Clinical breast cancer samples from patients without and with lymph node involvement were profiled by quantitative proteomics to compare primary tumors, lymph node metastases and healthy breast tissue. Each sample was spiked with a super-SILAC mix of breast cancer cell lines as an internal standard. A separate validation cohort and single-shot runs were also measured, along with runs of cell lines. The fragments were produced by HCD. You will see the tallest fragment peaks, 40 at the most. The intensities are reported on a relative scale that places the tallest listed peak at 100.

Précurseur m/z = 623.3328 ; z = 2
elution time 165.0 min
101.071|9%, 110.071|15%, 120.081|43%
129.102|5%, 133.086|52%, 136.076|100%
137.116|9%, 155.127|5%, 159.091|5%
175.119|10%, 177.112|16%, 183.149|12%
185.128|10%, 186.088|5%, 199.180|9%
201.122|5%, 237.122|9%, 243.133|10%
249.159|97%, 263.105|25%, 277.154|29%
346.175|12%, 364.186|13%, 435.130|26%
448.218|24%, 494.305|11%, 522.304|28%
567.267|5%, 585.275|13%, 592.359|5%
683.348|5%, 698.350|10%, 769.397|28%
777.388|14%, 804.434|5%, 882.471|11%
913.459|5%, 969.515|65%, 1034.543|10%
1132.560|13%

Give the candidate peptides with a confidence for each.
LYSLALHPNAF (0.99)

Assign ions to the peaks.
H immonium: 110.071
F immonium: 120.081
Y immonium: 136.076
internal LA: 185.128
internal NA: 186.088
internal SL: 201.122
y2: 237.122
a2: 249.159
b2: 277.154
b3-H2O: 346.175
b3: 364.186
y4: 448.218
y5: 585.275
y6: 698.350
y7: 769.397
y8: 882.471
y9: 969.515
y10: 1132.560

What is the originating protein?
DNA-dependent protein kinase catalytic subunit (PRKDC, P78527), residues 1063 to 1073.

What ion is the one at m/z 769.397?
The signal at m/z 769.397 corresponds to y7, namely the last 7 residues (ALHPNAF), charge 1+.

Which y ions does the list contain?
y2, y4, y5, y6, y7, y8, y9 and y10.

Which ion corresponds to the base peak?
Ion: Y immonium. m/z: 136.076. Corresponds to the immonium ion of tyrosine.